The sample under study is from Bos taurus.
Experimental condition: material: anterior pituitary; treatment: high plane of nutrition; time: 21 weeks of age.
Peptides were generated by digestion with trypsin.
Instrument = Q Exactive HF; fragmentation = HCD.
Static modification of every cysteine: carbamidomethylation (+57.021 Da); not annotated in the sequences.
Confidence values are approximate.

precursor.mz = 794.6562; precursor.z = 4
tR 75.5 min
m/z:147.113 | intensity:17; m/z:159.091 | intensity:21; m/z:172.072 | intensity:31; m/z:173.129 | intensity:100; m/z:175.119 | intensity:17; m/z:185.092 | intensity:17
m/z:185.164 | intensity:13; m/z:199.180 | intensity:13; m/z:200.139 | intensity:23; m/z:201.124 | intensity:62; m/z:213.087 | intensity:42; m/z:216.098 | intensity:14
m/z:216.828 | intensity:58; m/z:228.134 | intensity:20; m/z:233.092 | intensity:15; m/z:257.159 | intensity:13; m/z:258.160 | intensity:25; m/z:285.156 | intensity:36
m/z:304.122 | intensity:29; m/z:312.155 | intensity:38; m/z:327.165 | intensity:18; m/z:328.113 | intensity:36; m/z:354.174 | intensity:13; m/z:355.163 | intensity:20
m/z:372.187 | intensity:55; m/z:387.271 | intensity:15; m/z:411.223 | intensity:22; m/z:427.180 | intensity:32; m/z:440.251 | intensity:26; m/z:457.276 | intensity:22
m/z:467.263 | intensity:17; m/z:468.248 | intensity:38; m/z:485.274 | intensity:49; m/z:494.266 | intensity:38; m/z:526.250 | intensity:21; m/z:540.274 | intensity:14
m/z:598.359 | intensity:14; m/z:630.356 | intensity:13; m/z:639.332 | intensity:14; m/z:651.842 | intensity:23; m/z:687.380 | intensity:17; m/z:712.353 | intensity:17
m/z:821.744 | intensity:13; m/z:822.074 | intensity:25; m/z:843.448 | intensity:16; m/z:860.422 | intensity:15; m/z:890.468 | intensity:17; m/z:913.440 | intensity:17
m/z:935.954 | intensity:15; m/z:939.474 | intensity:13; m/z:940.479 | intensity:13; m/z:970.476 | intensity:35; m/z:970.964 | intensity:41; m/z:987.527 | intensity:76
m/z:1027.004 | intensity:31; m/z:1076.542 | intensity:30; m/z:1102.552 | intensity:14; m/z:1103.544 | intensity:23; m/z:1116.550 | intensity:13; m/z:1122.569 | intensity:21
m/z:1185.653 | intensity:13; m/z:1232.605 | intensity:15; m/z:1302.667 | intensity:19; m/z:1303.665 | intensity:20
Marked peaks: 172.072 is GN internal, 173.129 is a2, 175.119 is y1, 185.092 is DP-CO internal, 200.139 is NI-CO internal, 201.124 is b2, 213.087 is DP internal, 228.134 is NI internal, 285.156 is LGN internal, 312.155 is PDV internal, 328.113 is DPD internal, 354.174 is b4-H2O, 355.163 is b4-NH3, 372.187 is b4, 387.271 is y3, 411.223 is PDVV internal, 427.180 is DPDV internal, 457.276 is a5, 467.263 is b5-H2O, 468.248 is b5-NH3, 485.274 is b5, 494.266 is y9^2, 598.359 is b6, 630.356 is y6, 821.744 is y23^3, 822.074 is y23^3 iso1, 890.468 is y8, 913.440 is y17^2, 970.476 is y18^2, 987.527 is y9, 1027.004 is y19^2, 1076.542 is y20^2, 1116.550 is y10
Best candidate: SLGNIIDPDVVINGGQDHSKEPPYGADVLR - high
PTMs: none
Elemental formula: C138H219N39O47
Precursor mass error: +0.4 ppm
Intensity explained: 63%
Backbone bonds with an ion: 15 of 29
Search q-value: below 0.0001
Protein match: Isoleucine--tRNA ligase, mitochondrial (IARS2, G3MWG4)
Organism: Bos taurus
Measured neutral mass: 3174.596 Da
Order taken from the database: S1-L2, G3-N4, P8-V10, G14-K20, P23-Y24, G25-D27, V28-L29